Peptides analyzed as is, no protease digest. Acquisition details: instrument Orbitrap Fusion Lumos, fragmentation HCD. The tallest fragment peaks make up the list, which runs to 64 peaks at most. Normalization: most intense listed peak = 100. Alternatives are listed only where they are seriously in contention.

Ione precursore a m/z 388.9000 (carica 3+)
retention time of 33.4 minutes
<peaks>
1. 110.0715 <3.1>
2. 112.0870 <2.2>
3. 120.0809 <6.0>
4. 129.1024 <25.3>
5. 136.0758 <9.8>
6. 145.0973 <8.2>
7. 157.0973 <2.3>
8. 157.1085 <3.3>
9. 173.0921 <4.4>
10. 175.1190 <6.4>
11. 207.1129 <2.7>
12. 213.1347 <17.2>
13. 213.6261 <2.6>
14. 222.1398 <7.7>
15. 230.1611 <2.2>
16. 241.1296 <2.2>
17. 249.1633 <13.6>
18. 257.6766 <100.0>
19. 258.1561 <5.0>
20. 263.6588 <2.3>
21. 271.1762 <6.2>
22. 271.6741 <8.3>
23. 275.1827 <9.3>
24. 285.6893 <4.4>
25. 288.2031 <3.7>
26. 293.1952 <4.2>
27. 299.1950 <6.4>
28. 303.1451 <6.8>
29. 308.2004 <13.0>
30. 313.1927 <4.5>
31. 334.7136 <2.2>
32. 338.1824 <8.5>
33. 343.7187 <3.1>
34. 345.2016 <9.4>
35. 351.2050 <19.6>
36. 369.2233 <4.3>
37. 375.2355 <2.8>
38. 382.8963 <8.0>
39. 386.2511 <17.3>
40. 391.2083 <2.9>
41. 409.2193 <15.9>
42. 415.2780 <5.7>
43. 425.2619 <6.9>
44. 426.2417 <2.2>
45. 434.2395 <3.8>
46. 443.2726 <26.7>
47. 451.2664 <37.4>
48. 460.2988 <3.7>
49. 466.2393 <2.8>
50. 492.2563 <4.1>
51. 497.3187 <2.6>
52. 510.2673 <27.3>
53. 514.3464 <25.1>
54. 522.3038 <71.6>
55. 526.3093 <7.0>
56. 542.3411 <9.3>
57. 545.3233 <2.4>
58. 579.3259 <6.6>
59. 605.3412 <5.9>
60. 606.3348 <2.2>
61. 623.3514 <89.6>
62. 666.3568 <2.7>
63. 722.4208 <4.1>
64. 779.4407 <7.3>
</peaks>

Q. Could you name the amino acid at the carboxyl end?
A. L/I (leucine or isoleucine).

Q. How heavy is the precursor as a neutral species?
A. The m/z less the proton mass (1.00728), all multiplied by 3, is 1163.678 Da.

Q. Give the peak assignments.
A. 288.2031 -> y2 +RL, 451.2664 -> y3 +Y, 522.3038 -> y4 +A, 623.3514 -> y5 +T, 722.4208 -> y6 +V, 779.4407 -> y7 +G, 258.1561 -> b2 +RT, 386.2511 -> b3 +K, 443.2726 -> b4 +G, 222.1398 -> b4 2+, 542.3411 -> b5 +V, 271.6741 -> b5 2+, 271.1762 -> y2-NH3, 434.2395 -> y3-NH3, 605.3412 -> y5-H2O, 241.1296 -> b2-NH3, 369.2233 -> b3-NH3, 425.2619 -> b4-H2O, 426.2417 -> b4-NH3, 213.1347 -> b4-H2O 2+, 213.6261 -> b4-NH3 2+, 313.1927 -> b6-H2O 2+, 230.1611 -> a2, 415.2780 -> a4, 514.3464 -> a5, 382.8963 -> p-H2O 3+, 129.1024 -> internal GV-CO, 145.0973 -> internal TA-CO, 157.0973 -> internal GV, 173.0921 -> internal TA, 391.2083 -> internal AYR, 492.2563 -> internal TAYR, 112.0870 -> imm R-NH3, 136.0758 -> imm Y

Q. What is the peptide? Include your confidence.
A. RTKGVTAYRL
Confidence in the match: high

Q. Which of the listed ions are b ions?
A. b2, b3, b4 and b5.

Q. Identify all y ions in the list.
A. y2, y3, y4, y5, y6 and y7.

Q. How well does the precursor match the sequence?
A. Theory gives m/z 388.8998; the error is then +0.6 ppm.